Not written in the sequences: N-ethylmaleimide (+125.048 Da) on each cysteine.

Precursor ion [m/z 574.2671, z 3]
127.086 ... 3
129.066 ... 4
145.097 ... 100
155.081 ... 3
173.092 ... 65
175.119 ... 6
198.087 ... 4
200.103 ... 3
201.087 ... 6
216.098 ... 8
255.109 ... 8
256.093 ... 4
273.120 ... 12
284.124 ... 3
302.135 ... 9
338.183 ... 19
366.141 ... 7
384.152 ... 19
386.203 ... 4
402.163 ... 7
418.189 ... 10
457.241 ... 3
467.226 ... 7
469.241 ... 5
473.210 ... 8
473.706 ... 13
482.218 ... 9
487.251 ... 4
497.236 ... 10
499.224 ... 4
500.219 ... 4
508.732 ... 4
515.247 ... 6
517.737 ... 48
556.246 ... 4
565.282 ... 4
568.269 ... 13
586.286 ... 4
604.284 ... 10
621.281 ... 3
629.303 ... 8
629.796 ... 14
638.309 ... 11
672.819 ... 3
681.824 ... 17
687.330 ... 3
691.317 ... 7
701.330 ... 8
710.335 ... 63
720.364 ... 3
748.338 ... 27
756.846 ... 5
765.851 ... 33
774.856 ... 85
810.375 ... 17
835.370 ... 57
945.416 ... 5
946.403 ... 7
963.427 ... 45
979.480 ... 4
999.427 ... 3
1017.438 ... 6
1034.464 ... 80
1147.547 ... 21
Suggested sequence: TAEGSQIAQSGSHEYR (99%)
Intensity explained: 90%
Bonds covered: 15 of 15
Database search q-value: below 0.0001
Neutral mass: 1719.779 Da
Specificity: one end was not made by the enzyme
Matched peaks: y1 (175.119), y2 (338.183), y3 (467.226), y4 (604.284), y5 (691.317), y6 (748.338), y7 (835.370), y7(2+) (418.189), y8 (963.427), y8(2+) (482.218), y9 (1034.464), y9(2+) (517.737), y10 (1147.547), y11(2+) (638.309), y12(2+) (681.824), y13(2+) (710.335), y14(2+) (774.856), y15(2+) (810.375), b2 (173.092), b3 (302.135), b7 (687.330), y8-H2O (945.416), y8-NH3 (946.403), y8-H2O(2+) (473.210), y8-NH3(2+) (473.706), y9-NH3 (1017.438), y9-H2O(2+) (508.732), y11-H2O(2+) (629.303), y11-NH3(2+) (629.796), y12-H2O(2+) (672.819), y13-H2O(2+) (701.330), y14-H2O(2+) (765.851), b2-H2O (155.081), b3-H2O (284.124), a2 (145.097), precursor-H2O(3+) (568.269), internal-SQ-H2O (198.087), internal-AQ (200.103), internal-AE (201.087), internal-SQ (216.098), internal-GSQ-H2O (255.109), internal-GSQ (273.120), internal-GSQI (386.203), internal-EGSQ (402.163)

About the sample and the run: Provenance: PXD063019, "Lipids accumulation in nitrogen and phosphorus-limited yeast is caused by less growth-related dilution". The study's record names Yarrowia lipolytica and Rhodotorula toruloides. Sample details: strain: IFO0880; material: cells; method: label-free data-dependent acquisition, Orbitrap Fusion Lumos. The proteins were cleaved with trypsin. The technique used to fragment the peptides was HCD.